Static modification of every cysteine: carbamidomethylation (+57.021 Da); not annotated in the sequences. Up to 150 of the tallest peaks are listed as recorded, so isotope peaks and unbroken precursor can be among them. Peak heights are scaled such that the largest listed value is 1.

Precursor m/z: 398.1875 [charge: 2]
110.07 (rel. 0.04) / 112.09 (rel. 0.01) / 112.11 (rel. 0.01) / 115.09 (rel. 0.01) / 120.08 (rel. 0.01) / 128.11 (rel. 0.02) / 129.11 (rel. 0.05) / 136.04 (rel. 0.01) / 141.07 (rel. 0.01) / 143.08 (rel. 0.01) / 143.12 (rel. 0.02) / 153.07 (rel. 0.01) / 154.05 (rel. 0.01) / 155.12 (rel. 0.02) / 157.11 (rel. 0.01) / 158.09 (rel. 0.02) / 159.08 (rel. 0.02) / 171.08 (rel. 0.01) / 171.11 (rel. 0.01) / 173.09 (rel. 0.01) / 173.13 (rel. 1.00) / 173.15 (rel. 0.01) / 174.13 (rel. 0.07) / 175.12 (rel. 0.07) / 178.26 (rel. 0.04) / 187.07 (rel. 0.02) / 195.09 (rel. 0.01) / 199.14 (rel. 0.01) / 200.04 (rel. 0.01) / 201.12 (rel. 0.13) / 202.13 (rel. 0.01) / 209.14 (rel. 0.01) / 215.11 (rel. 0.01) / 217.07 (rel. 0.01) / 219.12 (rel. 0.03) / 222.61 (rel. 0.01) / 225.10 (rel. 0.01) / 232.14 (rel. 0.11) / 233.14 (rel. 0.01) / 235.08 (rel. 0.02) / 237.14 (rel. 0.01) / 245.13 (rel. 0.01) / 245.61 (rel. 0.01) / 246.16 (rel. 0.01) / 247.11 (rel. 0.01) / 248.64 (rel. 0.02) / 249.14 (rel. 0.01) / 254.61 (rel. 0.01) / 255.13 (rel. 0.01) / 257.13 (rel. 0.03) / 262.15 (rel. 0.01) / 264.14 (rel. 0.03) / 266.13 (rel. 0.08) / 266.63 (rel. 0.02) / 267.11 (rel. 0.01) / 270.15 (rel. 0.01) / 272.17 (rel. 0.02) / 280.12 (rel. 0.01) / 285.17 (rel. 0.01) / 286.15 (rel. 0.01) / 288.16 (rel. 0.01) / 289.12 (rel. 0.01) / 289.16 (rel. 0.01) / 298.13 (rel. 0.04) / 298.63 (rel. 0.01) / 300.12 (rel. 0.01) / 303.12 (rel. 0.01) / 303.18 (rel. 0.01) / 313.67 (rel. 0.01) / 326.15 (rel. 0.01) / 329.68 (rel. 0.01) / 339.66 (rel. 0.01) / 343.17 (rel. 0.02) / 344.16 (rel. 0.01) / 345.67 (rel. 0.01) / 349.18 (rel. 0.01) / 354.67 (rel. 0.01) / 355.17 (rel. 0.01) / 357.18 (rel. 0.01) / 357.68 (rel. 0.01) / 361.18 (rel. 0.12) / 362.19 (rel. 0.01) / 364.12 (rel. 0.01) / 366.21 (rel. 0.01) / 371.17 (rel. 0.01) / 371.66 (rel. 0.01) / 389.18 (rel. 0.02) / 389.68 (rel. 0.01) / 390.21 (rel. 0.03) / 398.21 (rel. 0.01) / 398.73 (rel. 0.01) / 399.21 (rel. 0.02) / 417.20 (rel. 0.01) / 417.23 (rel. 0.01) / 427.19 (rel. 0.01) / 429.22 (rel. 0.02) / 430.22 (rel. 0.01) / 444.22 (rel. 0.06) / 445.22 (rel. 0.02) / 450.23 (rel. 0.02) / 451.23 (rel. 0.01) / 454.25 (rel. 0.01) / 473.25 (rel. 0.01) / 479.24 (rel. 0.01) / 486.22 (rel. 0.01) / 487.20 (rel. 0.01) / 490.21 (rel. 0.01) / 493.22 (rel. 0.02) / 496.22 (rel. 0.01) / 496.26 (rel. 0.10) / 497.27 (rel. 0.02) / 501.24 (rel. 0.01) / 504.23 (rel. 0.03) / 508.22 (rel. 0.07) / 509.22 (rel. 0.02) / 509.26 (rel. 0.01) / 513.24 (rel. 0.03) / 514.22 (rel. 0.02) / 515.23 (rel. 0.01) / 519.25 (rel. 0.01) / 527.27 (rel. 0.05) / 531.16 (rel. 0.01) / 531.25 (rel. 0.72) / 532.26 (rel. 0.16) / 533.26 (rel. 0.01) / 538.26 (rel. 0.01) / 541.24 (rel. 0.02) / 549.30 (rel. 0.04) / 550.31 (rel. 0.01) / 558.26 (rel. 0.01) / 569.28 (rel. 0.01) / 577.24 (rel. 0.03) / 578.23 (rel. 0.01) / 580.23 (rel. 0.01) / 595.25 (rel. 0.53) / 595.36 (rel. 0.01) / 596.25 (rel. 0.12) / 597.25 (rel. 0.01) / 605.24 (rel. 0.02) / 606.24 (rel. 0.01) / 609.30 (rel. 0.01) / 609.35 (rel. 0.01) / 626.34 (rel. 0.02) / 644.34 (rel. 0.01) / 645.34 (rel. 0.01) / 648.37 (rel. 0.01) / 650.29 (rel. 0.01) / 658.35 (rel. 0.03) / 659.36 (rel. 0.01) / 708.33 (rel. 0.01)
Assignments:
- 112.09: immonium R-NH3
- 157.11: y1-H2O
- 158.09: y1-NH3
- 159.08: int EG-CO
- 173.13: a2
- 174.13: a2 isotope
- 175.12: y1
- 187.07: int EG
- 201.12: b2
- 202.13: b2 isotope
- 215.11: y2-NH3
- 217.07: int SM(ox)-H2O
- 222.61: y4-CH4SO^2+
- 232.14: y2
- 233.14: y2 isotope
- 235.08: int SM(ox)
- 245.61: y4-H2O^2+
- 254.61: y4^2+
- 266.13: y5-CH4SO^2+
- 266.63: y5-CH4SO^2+ isotope
- 270.15: b3-H2O
- 288.16: b3
- 289.12: y5-H2O^2+
- 289.16: b3 isotope
- 298.13: y5^2+
- 298.63: y5^2+ isotope
- 343.17: y3-H2O
- 344.16: y3-NH3
- 345.67: y6-H2O^2+
- 354.67: y6^2+
- 355.17: y6^2+ isotope
- 361.18: y3
- 362.19: y3 isotope
- 364.12: int SM(ox)E
- 389.18: precursor-H2O^2+
- 389.68: precursor-H2O^2+ isotope
- 444.22: y4-CH4SO
- 490.21: y4-H2O
- 508.22: y4
- 509.22: y4 isotope
- 531.25: y5-CH4SO
- 532.26: y5-CH4SO isotope
- 533.26: y5-CH4SO 2nd isotope
- 577.24: y5-H2O
- 578.23: y5-NH3
- 595.25: y5
- 596.25: y5 isotope
- 597.25: y5 2nd isotope
- 644.34: y6-CH4SO
- 645.34: y6-CH4SO isotope
- 708.33: y6
Candidate sequences:
#1 SLSM(ox)EGR 99%
Mods: oxidation on M4 | Molecular formula: C30H54N10O13S | Calculated monoisotopic mass: 794.3593 Da | Error: +1.5 ppm | Backbone bonds with an ion: 6 of 6 | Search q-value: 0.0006 | Protein match: 3-isopropylmalate dehydratase large subunit (leuC, Q2K376) | Stretches of unproven order: none

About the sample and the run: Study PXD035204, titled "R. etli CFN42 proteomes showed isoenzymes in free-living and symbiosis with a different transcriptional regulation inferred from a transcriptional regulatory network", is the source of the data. Sampled organism(s): Rhizobium etli CFN 42. The peptides result from digestion with trypsin. Fragment spectra were generated by HCD and measured on LTQ.